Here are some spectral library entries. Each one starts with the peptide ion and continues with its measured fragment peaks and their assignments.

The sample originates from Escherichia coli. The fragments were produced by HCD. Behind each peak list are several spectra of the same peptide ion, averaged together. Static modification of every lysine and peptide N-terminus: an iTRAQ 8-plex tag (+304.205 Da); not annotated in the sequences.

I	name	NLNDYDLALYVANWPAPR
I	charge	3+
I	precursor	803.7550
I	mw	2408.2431
# MZ|intensity [%]|assignment
101.072|24|
102.056|20|
104.054|15|
110.073|71|
129.104|12|
130.066|17|
136.077|100|Imm-Y
139.088|13|
141.096|13|
141.104|18|
143.102|23|
145.101|29|
145.112|14|
147.110|23|
149.118|13|
157.098|17|
157.135|10|
159.093|42|Imm-W
160.088|11|
161.112|11|
163.099|12|
163.112|16|
165.120|10|
166.103|28|
169.099|11|
175.121|28|y1
183.151|11|
190.120|15|
197.130|10|
201.125|13|
201.185|64|
203.186|18|
205.192|23|
211.146|11|
219.195|58|
221.197|18|
223.203|17|
226.121|12|
255.148|18|y2-NH3
259.095|30|
272.175|13|y2
305.212|25|tag ion
323.224|36|
418.300|18|
419.257|19|b1
440.268|36|y4
451.320|53|
508.343|11|
532.338|12|b2
548.372|11|
608.848|10|
626.347|11|y5
740.386|10|y6
761.413|18|b4
805.436|25|
811.428|29|y7
817.483|11|
910.503|19|y8
932.541|10|
1039.509|54|b6
1073.562|24|y9
1152.589|13|b7
1186.650|10|y10
1223.629|22|b8
//
ID confidence: 99%

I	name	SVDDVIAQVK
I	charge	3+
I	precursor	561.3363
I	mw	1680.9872
# MZ|intensity [%]|assignment
101.072|14|Imm-Q
102.056|7|
110.072|5|
129.103|5|
130.087|4|
136.076|13|
139.087|7|
141.094|5|
141.102|6|
143.100|9|
145.100|10|
145.110|6|
147.109|9|
149.117|6|
153.109|4|
155.082|5|
157.098|7|
157.134|4|IA-CO internal
160.088|4|
161.111|4|
163.098|7|
163.111|5|
165.118|4|
166.102|18|
175.120|6|
183.077|7|
183.113|7|
185.129|5|IA internal
200.103|17|AQ internal
201.184|30|
203.184|8|
205.191|9|
215.121|4|
219.194|26|
221.195|8|
223.201|9|
231.062|4|DD internal
233.132|5|
259.094|4|
305.210|13|tag ion
323.222|6|
330.720|8|
361.187|5|
374.232|6|
376.245|4|
392.243|12|b1
418.296|8|
440.279|4|
450.315|4|
451.316|63|y1
491.311|7|b2
550.385|29|y2
606.339|12|b3
660.433|4|y3-H2O
661.418|10|y3-NH3
678.446|7|y3
720.366|5|
721.366|100|b4
749.482|14|y4
792.443|7|a5
819.435|4|
820.435|68|b5
933.520|13|b6
1004.555|6|b7
//
ID confidence: 99%

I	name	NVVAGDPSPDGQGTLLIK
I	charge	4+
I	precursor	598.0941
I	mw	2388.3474
# MZ|intensity [%]|assignment
101.072|6|Imm-Q
102.055|5|
110.072|6|
129.066|6|AG internal
136.076|5|
139.087|8|
141.094|5|
141.103|7|
143.100|9|
145.101|10|
145.111|7|
147.109|9|
149.117|8|
155.082|5|
157.098|15|PS-CO internal
166.102|11|
175.120|9|
185.093|16|PS internal
199.072|5|
199.145|6|VV internal
199.181|9|
201.184|31|
203.184|9|
205.191|12|
213.087|12|DP internal
219.194|34|
221.195|10|
223.201|12|
227.140|21|
244.093|12|AGD internal
255.134|28|
259.665|8|
270.108|9|GDP internal
287.136|10|QGT internal
305.210|13|tag ion
309.199|11|
312.156|41|
340.210|8|
398.169|12|PDGQ internal
413.220|20|
419.254|56|b1
431.231|15|
450.315|5|
451.317|100|y1
490.328|17|a2
518.322|78|b2
523.301|7|
538.227|9|
564.401|44|y2
582.355|7|
617.392|29|b3
673.399|5|y10 2+
677.485|18|y3
679.410|19|
688.429|10|b4
700.367|5|
722.316|6|
736.432|25|
745.450|6|b5
764.377|5|
790.571|5|y4
860.477|34|b6
940.524|8|
1044.562|9|b8
//
ID confidence: 99%